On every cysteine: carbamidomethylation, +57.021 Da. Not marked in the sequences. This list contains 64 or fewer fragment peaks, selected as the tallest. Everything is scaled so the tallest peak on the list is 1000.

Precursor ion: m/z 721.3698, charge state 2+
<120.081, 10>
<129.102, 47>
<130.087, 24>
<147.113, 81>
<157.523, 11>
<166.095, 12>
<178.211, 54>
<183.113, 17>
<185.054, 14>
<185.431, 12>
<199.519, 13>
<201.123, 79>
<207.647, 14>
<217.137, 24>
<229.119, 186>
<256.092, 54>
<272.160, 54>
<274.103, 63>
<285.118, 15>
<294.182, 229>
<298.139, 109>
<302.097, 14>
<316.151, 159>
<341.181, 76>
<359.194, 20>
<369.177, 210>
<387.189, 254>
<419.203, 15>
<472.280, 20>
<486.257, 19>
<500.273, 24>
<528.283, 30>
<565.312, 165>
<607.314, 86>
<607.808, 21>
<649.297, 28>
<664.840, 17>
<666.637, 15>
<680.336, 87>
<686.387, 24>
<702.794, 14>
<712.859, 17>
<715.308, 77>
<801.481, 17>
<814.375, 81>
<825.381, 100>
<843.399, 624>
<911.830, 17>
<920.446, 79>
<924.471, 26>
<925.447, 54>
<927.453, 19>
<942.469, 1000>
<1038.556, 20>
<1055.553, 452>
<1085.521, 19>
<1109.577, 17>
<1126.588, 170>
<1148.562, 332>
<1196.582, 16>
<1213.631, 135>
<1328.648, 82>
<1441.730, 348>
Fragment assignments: 942.469: y7, 843.399: y6, 1055.553: y8, 1441.730: prec, 1148.562: b10, 387.189: b4, 294.182: y2, 369.177: b4-18, 229.119: b2, 1126.588: y9, 565.312: y4, 316.151: b3, 1213.631: y10, 298.139: b3-18, 825.381: y6-18, 680.336: y5, 607.314: y10^2, 1328.648: y11, 147.113: y1, 201.123: a2, 274.103: int(DSA), 272.160: int(SAI), 925.447: y7-17, 256.092: int(DSA-18), 129.102: y1-18, 528.283: y8^2, 924.471: y7-18, 500.273: b5, 130.087: y1-17, 472.280: a5, 359.194: a4, 712.859: prec-17^2, 1109.577: y9-17, 1196.582: y10-17, 419.203: int(RDF), 120.081: imm F
Match: LDSAIVYDRDFK - 99%
PTMs: none; Molecular formula: C65H100N16O21; Calculated mass: 1440.7249 Da; Explained intensity: 88%; Backbone bonds with an ion: 10 of 11; Neutral mass: 1440.725 Da; Stretches of unproven order: R9-D10

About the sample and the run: The study covers Spodoptera frugiperda and Trichoplusia ni. Recorded for this sample: strain: High Five; material: cells; extract: tryptic peptides, high pH reversed-phase prefractionated; method: MaxQuant Andromeda peak list, HCD FTMS. The peptides come from proteins digested with trypsin. Where isotope peaks gave a fragment's charge, it was converted to its singly charged m/z.